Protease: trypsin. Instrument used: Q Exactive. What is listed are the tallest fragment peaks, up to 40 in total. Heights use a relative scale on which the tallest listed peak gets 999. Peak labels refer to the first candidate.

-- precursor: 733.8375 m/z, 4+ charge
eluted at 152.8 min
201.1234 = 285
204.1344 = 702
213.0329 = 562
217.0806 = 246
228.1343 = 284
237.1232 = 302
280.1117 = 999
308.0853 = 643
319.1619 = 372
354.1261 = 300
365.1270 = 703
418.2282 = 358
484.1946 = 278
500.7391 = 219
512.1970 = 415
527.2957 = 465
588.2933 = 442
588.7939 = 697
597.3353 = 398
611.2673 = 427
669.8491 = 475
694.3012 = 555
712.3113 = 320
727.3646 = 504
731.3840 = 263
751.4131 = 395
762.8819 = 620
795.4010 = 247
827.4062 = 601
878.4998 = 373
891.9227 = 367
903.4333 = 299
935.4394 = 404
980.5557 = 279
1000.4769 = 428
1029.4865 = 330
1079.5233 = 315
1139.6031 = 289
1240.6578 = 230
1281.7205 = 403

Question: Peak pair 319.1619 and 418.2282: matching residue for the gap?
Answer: A gap of 99.0663 fits valine (V), residue mass 99.0684.

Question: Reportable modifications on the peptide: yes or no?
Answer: Yes, this peptide has carbamidomethylation on C1 and oxidation on M17.

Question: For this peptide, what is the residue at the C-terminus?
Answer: Lysine, symbol K.

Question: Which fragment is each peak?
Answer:
280.1117 → a2
365.1270 → b3
204.1344 → y2
762.8819 → y15^2
827.4062 → y16^2
694.3012 → b6-H2O
727.3646 → y14^2
669.8491 → y13^2
611.2673 → b5
512.1970 → b4
935.4394 → y18^2
751.4131 → y7
319.1619 → y3
891.9227 → y17^2
418.2282 → y4
1029.4865 → y20^2
712.3113 → b6
201.1234 → internal-VT
795.4010 → y16-CH4SO^2
217.0806 → internal-SE

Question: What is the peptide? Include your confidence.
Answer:
#1 C(+57.02)FGFVTYSTSEEADAAM(+15.99)AARPHVVDGK	0.99